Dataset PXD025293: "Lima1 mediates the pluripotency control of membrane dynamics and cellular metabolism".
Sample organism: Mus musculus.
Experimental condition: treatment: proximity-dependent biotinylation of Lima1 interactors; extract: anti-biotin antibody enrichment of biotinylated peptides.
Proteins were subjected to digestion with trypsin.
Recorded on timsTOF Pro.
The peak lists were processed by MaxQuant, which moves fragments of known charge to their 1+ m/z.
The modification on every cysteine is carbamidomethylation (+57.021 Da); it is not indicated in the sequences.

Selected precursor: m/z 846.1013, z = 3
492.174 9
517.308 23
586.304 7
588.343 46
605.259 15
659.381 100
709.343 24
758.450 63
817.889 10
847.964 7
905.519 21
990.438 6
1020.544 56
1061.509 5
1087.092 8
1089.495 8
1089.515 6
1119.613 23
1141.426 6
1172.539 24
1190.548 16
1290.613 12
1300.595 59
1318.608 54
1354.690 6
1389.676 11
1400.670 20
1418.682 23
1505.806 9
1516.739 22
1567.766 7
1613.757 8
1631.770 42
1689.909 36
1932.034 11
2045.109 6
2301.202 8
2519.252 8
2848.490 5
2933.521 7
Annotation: 517.308 y4, 588.343 y5, 659.381 y6, 758.450 y7, 905.519 y8, 1020.544 y9, 1119.613 y10, 1932.034 y17, 2045.109 y18, 1087.092 y19^2, 492.174 b4, 605.259 b5, 990.438 b8, 1089.495 b9, 1190.548 b10, 1318.608 b11, 709.343 b12^2, 1516.739 b13, 1631.770 b14, 1172.539 b10-H2O, 1300.595 b11-H2O, 1567.766 b14-CH4SO, 1613.757 b14-H2O, 1061.509 a9, 1290.613 a11
Best match: M[+15.9949]SEQIFTHVTQVVDFVAATLQR
P(correct): 0.99
Close rivals: none
Precursor error: +1.1 ppm | Intensity explained: 80% | Backbone bonds with an ion: 14 of 21 | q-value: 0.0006 | Stretches of unproven order: M1-E3, F6-H8, T19-R22